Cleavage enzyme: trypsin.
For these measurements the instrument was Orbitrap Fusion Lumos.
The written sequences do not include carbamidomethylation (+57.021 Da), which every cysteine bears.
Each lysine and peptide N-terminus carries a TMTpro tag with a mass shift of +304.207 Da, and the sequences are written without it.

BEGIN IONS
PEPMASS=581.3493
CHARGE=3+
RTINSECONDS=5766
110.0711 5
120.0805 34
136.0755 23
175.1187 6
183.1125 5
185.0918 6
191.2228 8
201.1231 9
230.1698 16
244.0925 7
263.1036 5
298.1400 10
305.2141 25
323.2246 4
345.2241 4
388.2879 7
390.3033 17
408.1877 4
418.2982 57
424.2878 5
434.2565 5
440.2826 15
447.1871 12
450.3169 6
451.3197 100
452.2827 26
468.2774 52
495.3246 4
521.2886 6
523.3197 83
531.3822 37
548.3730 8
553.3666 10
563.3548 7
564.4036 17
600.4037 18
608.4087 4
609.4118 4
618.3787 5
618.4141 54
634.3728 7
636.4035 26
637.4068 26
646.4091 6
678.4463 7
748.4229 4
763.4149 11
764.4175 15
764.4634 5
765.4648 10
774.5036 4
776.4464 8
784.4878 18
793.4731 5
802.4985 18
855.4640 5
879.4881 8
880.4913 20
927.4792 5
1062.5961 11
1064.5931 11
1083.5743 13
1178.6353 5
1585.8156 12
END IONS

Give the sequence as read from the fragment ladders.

Precursor record: m/z 581.3493 | charge 3+ | neutral mass 1741.026 Da.

y ladder, read from the C-terminal end, beginning with water plus a proton (19.018):
y1 451.3197: +432.3019 = K(+304.21)
y2 564.4036: +113.0839 = L/I
y3 678.4463: +114.0427 = N
y4 793.4731: +115.0268 = D
Last y ion to MH+: 948.56 = a stretch of undetermined residues

The b series is read from the N-terminus and starts from a proton (1.007):
b1 418.2982: +417.2909 = L/I with the terminal +304.21
b2 531.3822: +113.0840 = L/I
b3 618.4141: +87.0319 = S
b5 802.4985: +184.0844 = perhaps P + S (order unknown)
b7 1064.5931: +262.0946 = perhaps D + F, or M + M (order unknown)
b8 1178.6353: +114.0422 = N
From the last b ion up to MH+ less water: 545.39 = perhaps K(+304.21) + L/I (order unknown)

Across the two ladders, b 802.4985 to the complement of y 793.4731: 147.07 = F

Result: LLS[gap 184.0844]FDNLK, incomplete where a mass is shown. L is written for L/I.

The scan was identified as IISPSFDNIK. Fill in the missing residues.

PS weighs 184.085, for the gap of 184.0844.
Total: 1741.027 Da calculated, 1741.026 Da from the precursor.

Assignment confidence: 99%
Marked peaks: 451.3197 = y1, 564.4036 = y2, 678.4463 = y3, 793.4731 = y4, 418.2982 = b1, 531.3822 = b2, 618.4141 = b3, 802.4985 = b5, 1064.5931 = b7, 1178.6353 = b8, 776.4464 = y4-NH3, 600.4037 = b3-H2O, 784.4878 = b5-H2O, 390.3033 = a1, 774.5036 = a5, 183.1125 = internal IS-H2O, 185.0918 = internal SP, 201.1231 = internal IS, 263.1036 = internal FD, 447.1871 = internal PSFD, 120.0805 = Imm-F, 305.2141 = cleaved tag